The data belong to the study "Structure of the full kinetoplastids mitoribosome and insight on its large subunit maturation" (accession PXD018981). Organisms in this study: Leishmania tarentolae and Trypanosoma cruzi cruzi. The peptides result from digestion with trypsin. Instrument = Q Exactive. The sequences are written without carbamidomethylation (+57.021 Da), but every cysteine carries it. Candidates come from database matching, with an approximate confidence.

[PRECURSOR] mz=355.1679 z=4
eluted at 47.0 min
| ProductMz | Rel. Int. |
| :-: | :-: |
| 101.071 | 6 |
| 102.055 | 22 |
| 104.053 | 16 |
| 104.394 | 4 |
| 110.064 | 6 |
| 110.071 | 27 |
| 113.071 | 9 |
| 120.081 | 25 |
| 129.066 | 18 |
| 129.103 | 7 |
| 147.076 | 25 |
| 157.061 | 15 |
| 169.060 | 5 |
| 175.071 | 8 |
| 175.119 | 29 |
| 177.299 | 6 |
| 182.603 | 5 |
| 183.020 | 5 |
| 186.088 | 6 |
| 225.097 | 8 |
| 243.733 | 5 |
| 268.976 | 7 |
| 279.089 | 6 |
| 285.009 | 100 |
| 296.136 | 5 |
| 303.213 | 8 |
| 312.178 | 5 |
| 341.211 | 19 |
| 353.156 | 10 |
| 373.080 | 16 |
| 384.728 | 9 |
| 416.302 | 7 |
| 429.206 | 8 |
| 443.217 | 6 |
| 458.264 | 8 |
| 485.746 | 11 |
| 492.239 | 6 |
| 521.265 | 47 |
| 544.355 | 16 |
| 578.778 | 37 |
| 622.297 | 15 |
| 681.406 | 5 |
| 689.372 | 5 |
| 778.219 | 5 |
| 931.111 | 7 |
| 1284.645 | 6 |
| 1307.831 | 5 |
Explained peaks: y1 +R (175.12) | y2 +H (312.18) | y3 +M (443.22) | y6²⁺ +REE (429.21) | y7²⁺ +I (485.75) | y8²⁺ +A (521.27) | y9²⁺ +D (578.78) | y10²⁺ +S (622.30) | b2 +SS (175.07) | b2-H2O (157.06) | a2 (147.08) | immonium E (102.06) | immonium M (104.05) | immonium H (110.07)
Proposed sequence: SSSDAIREEMHR
Estimated probability: 99%
Modified residues: none | Chemical formula: C55H92N20O22S | Calculated monoisotopic mass: 1416.6416 Da | Intensity explained: 43% | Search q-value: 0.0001 | Precursor neutral mass: 1416.642 Da | Order taken from the database: R7-E9